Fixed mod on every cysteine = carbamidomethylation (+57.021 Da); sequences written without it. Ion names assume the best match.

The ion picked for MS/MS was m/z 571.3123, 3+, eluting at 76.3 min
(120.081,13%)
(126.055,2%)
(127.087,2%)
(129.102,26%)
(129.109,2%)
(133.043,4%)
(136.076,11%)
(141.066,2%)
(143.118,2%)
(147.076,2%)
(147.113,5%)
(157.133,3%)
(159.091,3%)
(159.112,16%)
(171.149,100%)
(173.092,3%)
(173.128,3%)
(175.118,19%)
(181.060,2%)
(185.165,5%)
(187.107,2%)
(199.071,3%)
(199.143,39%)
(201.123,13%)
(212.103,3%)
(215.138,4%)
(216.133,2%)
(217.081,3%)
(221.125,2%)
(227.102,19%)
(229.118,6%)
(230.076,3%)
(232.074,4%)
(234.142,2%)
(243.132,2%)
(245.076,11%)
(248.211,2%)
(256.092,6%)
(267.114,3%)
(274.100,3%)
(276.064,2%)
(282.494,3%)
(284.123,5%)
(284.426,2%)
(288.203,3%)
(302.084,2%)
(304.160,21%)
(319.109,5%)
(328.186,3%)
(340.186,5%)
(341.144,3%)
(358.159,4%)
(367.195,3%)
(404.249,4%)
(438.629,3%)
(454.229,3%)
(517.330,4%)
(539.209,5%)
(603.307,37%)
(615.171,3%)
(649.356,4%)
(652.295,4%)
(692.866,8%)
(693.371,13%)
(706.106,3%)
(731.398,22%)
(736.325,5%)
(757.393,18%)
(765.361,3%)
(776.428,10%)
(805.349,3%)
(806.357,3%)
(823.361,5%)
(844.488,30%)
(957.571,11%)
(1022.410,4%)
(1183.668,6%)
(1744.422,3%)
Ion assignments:
- y1, 175.118
- y2, 304.160
- y5, 603.307
- y6, 731.398
- y7, 844.488
- y8, 957.571
- y10, 1183.668
- y12^2, 649.356
- y13^2, 692.866
- y14^2, 757.393
- b2, 199.143
- b3, 328.186
- b5-H2O, 454.229
- a2, 171.149
- int(ES-H2O), 199.071
- int(VE-CO), 201.123
- int(GGP), 212.103
- int(EI-CO), 215.138
- int(ES), 217.081
- int(PE), 227.102
- int(VE), 229.118
- int(EI), 243.132
- int(ESG-H2O), 256.092
- int(ESG), 274.100
- int(GPE), 284.123
- int(PEI), 340.186
- int(GGPE), 341.144
- y13^2 13C, 693.371
Possible sequences: {"VVESGGPEILKGLEER": 0.99}
Mods: none; Elemental formula: C74H126N20O26; Theoretical neutral mass: 1710.9152 Da; Matched intensity: 64%; Bonds covered: 10 of 15; Precursor neutral mass: 1710.915 Da; Residues whose order the peaks leave open: P7-E8, G12-E14

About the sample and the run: The specimen is from Homo sapiens. The sample: material: cultured cells; fraction: HILIC fraction 11. Digestion was done with trypsin. Method used for fragmentation: HCD.